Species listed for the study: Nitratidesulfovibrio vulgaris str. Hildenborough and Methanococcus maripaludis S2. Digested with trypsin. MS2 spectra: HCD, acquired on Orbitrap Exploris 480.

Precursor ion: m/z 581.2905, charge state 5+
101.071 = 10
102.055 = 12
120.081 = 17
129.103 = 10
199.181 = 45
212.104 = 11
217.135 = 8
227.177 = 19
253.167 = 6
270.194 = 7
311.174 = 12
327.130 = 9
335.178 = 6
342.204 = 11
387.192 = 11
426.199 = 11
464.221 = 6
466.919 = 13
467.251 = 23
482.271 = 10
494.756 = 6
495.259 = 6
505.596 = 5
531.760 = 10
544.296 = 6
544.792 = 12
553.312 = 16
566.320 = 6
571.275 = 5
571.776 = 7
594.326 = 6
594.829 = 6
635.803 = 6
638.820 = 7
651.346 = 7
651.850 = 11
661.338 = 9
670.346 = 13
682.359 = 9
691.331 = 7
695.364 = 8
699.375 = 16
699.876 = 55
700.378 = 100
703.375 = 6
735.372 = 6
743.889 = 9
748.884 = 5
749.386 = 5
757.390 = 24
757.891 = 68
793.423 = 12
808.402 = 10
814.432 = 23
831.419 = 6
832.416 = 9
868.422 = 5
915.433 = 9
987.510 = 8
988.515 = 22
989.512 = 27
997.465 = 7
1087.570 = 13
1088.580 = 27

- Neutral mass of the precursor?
  2901.416 Da, calculated as (m/z − 1.00728) × 5.

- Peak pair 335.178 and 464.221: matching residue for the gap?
  Subtraction gives 129.043, which matches the residue mass of glutamate (E) (129.043).

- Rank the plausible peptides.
  IRPDAEGEEKLTFEQPFTNHVEGMK
Confidence: 99%
Alternative assignments: none in contention

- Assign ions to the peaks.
  Imm-Q 101.071 | Imm-E 102.055 | Imm-F 120.081 | y_1-18 129.103 | b_2-17 253.167 | b_2 270.194 | y_3 335.178 | y_10^3+ 387.192 | b_8-17^2+ 426.199 | y_4 464.221 | b_4 482.271 | y_9^2+ 531.760 | b_5 553.312 | y_10-18^2+ 571.275 | y_10-17^2+ 571.776 | y_11-17^2+ 635.803 | b_12-18^2+ 661.338 | b_12^2+ 670.346 | b_6 682.359 | b_13-17^2+ 735.372 | b_13^2+ 743.889 | b_14^2+ 808.402 | b_8 868.422 | y_8 915.433 | b_9 997.465

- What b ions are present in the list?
  b2, b4, b5, b6, b8, b9, b12, b13 and b14.